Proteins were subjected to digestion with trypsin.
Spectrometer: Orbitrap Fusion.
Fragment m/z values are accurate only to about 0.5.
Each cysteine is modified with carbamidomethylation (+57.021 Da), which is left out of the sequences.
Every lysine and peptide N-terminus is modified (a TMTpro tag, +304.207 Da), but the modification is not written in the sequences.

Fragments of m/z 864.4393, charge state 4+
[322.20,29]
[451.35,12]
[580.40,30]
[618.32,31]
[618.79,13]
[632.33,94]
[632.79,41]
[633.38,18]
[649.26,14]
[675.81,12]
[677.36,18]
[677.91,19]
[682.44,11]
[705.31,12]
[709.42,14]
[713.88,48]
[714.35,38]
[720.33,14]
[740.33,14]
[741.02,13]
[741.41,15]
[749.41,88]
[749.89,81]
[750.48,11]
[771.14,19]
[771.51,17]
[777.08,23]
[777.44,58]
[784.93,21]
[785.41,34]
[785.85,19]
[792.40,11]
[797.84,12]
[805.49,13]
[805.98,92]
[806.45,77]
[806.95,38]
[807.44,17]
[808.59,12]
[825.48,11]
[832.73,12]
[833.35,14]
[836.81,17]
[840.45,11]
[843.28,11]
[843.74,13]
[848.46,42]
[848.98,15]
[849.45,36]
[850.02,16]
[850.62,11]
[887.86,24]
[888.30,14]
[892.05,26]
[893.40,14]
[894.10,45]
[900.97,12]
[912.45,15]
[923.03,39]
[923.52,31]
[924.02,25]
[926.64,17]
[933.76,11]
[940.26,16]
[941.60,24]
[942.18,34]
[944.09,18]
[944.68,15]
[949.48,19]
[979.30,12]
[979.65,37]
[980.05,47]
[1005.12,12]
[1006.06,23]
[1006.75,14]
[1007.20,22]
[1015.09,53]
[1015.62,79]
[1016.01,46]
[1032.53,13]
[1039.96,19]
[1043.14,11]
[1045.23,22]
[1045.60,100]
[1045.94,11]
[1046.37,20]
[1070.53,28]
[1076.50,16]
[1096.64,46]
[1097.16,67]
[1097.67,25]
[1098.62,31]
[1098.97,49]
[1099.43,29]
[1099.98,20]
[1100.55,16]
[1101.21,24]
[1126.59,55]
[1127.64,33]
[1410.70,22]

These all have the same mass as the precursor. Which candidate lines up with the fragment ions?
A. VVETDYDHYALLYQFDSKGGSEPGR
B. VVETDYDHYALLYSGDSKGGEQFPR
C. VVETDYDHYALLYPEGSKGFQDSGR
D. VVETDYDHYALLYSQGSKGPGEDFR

Choice D (VVETDYDHYALLYSQGSKGPGEDFR).

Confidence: 99%
Ions assigned: 322.20 y2; 720.33 y6; 777.44 y7; 784.93 y12++; 923.03 y14++; 979.65 y15++; 1015.09 y16++; 1096.64 y17++; 942.18 y22+++; 848.46 b5; 1126.59 b7; 713.88 b9++; 749.41 b10++; 805.98 b11++; 944.09 b13++; 1045.60 b23+++; 632.33 b3 or b8++; 677.36 y16+++ or y10++; 1127.64 b7 M+1